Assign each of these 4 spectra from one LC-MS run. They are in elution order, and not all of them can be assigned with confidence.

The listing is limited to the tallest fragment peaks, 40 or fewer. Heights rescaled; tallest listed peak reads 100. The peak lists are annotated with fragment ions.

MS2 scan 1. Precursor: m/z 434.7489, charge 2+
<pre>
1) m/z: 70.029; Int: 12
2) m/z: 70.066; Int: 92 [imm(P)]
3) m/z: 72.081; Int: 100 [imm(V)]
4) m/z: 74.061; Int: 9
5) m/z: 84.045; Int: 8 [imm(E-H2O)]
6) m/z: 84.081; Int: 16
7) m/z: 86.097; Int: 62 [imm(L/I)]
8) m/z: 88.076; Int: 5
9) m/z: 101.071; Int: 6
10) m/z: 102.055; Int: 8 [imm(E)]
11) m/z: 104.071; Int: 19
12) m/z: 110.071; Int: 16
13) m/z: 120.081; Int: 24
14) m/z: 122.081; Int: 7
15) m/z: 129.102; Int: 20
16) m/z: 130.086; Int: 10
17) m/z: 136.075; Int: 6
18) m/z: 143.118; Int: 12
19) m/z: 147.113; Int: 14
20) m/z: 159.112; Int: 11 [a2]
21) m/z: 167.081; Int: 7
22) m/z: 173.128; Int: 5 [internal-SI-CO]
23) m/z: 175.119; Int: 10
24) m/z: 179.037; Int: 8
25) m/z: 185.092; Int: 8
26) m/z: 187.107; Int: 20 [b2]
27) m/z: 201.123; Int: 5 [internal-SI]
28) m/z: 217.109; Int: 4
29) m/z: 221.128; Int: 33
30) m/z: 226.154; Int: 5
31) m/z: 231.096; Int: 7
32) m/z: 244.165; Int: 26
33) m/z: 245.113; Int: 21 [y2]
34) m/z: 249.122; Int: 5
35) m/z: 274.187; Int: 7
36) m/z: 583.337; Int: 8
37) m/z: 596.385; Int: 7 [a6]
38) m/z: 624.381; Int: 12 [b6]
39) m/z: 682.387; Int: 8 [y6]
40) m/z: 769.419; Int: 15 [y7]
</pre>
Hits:
1. VSIRPAPE 0.25

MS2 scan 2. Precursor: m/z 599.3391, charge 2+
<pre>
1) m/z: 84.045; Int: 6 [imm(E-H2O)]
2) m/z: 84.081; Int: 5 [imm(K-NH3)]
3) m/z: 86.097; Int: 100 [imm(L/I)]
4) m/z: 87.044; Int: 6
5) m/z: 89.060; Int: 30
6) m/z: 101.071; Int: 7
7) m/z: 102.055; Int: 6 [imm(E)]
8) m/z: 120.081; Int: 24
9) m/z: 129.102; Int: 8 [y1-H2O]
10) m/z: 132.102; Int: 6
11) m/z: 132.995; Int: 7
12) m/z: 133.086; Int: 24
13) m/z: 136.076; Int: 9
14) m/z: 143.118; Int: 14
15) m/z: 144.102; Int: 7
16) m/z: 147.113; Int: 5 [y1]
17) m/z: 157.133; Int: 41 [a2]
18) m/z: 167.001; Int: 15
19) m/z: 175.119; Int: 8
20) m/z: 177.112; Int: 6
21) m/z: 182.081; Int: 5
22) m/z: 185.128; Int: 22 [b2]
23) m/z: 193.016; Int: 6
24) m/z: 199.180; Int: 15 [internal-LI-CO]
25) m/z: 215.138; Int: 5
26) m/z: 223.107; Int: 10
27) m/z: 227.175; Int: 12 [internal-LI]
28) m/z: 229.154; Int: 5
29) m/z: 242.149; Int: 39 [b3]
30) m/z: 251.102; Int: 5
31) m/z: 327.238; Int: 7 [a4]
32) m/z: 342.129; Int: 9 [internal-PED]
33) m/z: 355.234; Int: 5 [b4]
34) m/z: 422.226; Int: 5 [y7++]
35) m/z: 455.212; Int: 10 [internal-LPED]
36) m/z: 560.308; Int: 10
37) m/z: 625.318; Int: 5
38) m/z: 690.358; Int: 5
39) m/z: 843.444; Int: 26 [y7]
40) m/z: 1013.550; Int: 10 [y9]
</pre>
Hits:
1. AIGLPEDLIQ(+0.98)K 0.40

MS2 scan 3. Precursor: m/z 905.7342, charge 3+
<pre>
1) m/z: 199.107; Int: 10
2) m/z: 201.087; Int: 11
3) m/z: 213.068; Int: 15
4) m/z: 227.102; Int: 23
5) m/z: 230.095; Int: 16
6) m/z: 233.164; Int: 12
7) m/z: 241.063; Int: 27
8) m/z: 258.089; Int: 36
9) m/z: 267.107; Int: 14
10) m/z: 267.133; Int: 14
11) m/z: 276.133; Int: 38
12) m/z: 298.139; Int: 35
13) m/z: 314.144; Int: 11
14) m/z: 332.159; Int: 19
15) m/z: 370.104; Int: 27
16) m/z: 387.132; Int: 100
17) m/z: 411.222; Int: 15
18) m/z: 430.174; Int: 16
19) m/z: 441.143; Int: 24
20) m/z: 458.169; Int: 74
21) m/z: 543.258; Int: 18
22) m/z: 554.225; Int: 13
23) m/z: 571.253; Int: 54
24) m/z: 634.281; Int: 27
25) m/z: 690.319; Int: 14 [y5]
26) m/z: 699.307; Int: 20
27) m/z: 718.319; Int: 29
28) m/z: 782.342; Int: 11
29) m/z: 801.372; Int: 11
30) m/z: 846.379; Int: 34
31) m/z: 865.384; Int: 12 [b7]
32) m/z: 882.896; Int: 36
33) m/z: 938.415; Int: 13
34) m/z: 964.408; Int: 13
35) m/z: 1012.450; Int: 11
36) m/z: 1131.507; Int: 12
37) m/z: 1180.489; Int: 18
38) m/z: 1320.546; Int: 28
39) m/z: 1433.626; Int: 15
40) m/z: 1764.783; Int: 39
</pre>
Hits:
1. SAYEEQ(+0.98)RVKDM(+15.99)DLWEQQEEER 0.25
2. SAYEEQRVKDM(+15.99)DLWEQ(+0.98)QEEER 0.10
3. MQRAQEEYERDHC(+57.02)SGSHGGGGLPR picked at isotope +1 0.10
4. SAYEEQRVKDM(+15.99)DLWEQQ(+0.98)EEER 0.10

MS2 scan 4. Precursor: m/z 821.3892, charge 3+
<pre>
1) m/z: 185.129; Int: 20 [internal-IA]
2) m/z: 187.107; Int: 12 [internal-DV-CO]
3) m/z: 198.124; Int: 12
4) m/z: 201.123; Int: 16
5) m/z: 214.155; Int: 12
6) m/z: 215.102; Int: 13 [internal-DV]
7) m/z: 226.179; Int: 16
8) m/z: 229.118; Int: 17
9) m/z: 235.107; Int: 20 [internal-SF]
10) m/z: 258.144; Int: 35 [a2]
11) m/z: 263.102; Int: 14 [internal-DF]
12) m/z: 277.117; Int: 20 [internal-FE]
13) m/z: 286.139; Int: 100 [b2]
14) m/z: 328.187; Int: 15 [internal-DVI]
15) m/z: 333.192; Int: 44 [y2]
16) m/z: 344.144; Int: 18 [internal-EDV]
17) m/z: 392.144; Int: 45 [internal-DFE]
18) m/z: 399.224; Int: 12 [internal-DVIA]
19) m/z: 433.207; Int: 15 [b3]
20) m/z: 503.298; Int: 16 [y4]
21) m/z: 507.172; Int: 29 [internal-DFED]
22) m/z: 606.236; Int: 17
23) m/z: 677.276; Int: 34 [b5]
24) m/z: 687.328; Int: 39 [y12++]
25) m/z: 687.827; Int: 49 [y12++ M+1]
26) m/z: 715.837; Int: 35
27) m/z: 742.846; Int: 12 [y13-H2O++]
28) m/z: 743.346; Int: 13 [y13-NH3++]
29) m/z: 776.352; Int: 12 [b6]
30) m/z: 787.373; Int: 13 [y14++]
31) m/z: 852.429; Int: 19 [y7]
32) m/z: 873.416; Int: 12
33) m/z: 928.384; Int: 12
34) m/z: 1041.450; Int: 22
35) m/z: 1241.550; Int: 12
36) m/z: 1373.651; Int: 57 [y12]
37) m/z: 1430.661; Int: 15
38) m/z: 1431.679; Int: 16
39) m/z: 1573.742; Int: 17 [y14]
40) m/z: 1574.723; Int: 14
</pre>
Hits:
1. (+57.02)-IDFEDVIAEPEGTHSFDGIWK 0.40

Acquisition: Protein digestion was performed with trypsin. Spectra were acquired by HCD fragmentation.